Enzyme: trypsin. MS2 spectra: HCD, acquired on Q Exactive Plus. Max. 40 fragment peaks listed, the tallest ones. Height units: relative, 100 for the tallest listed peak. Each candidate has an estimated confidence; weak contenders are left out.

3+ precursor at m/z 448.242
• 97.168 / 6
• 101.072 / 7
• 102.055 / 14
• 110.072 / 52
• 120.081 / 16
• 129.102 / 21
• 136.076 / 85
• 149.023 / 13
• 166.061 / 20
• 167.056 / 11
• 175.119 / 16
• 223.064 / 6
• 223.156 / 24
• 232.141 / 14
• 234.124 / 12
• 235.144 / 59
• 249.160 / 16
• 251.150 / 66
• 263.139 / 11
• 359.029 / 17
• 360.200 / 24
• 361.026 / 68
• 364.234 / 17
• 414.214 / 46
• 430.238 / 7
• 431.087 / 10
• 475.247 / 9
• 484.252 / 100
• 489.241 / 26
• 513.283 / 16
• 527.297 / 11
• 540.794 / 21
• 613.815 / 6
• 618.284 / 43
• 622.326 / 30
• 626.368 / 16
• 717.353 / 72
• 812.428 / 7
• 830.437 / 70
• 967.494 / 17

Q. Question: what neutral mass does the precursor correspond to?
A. 1341.704 Da, calculated as (m/z − 1.00728) × 3.

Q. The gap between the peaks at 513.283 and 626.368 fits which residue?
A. The observed gap, 113.085, agrees with the residue mass of leucine or isoleucine (L/I), 113.084.

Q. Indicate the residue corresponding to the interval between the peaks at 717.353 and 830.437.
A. The difference is 113.084, which corresponds to leucine or isoleucine (L/I), residue mass 113.084.

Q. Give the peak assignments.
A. 175.12 y1; 232.14 y2; 360.20 y3; 489.24 y4; 618.28 y5; 717.35 y6; 830.44 y7; 967.49 y8; 484.25 y8^2; 540.79 y9^2; 622.33 y10^2; 263.14 b2; 513.28 b4; 626.37 b5; 812.43 y7-H2O; 475.25 y8-H2O^2; 613.82 y10-NH3^2; 235.14 a2; 223.16 internal IH-CO; 251.15 internal IH; 364.23 internal IHI; 414.21 internal YIH; 527.30 internal YIHI; 101.07 Q immonium; 102.06 E immonium; 110.07 H immonium; 136.08 Y immonium

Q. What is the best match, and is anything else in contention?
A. VYIHIVEQ(+0.98)QGR [0.95]

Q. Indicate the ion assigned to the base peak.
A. The peak at m/z 484.252 is assigned to y8^2, which represents the last 8 residues (HIVEQQGR), charge 2+.

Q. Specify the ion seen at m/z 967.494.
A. The m/z 967.494 peak is y8, meaning the last 8 residues (HIVEQQGR), charge 1+.

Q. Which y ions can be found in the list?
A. y1, y2, y3, y4, y5, y6, y7, y8, y9 and y10.